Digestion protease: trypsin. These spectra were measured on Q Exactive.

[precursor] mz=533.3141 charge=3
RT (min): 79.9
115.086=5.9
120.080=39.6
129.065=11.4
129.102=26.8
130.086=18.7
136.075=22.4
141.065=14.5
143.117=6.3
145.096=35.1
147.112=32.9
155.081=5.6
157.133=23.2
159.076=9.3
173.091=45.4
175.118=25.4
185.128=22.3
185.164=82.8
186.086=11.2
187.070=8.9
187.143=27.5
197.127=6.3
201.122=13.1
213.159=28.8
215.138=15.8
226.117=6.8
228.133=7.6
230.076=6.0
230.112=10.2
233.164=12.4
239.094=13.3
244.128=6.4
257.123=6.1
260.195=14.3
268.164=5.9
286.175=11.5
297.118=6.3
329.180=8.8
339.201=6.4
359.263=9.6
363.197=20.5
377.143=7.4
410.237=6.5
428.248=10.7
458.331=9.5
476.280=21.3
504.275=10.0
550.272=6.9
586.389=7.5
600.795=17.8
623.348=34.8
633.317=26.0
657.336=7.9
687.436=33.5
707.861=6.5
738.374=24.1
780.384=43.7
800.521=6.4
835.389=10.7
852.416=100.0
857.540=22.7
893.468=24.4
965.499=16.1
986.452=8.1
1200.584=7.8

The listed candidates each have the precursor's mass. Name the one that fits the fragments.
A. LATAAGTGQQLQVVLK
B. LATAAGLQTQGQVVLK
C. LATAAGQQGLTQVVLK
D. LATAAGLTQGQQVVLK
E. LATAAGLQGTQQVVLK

(C)
Compare the matched b and y ions: 8 for A, 8 for B, 11 for C, 8 for D and 8 for E.

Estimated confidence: 0.99
Peak identities: y6 687.436; y1 147.112; y1-H2O 129.102; a2 157.133; y8 857.540; b2 185.128; y1-NH3 130.086; y2 260.195; b3 286.175; b5 428.248; y3 359.263; y4 458.331; int TQV 329.180; y5 586.389; int ATA-H2O 226.117; b5-H2O 410.237; int ATA 244.128; b4-H2O 339.201; y7 800.521; int AGQ 257.123; b3-H2O 268.164
Probable second peptide in the scan: VLNDFLSTR, 2+, precursor 532.79. Ions: y1 175.118; b2 213.159; y3 363.197; y4 476.280; y5 623.348; y6 738.374; y7 852.416; y8 965.499